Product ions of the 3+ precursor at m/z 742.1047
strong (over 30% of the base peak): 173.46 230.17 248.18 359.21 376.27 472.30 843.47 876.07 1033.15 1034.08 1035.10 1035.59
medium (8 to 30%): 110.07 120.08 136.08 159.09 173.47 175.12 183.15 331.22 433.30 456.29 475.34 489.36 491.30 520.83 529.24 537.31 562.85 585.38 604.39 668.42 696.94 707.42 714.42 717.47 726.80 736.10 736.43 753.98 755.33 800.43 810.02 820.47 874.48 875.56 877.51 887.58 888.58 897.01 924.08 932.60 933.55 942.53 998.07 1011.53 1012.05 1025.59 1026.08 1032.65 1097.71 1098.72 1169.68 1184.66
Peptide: no reliable match
Observed mass: 2223.292 Da

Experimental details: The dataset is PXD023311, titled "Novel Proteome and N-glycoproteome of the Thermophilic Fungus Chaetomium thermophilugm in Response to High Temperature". Sampled organism(s): Thermochaetoides thermophila. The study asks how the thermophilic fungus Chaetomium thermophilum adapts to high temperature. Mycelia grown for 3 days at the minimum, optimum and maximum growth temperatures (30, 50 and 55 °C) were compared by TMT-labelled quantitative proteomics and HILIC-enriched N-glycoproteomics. Sample details: strain: CGMCC 3.17990; material: mycelium; medium: CCM medium; time: 3 days growth; temperature: 30, 50 and 55 °C mixed in one TMT set; fraction: 1. Protease used: trypsin. MS instrument: Q Exactive Plus | fragmentation: HCD.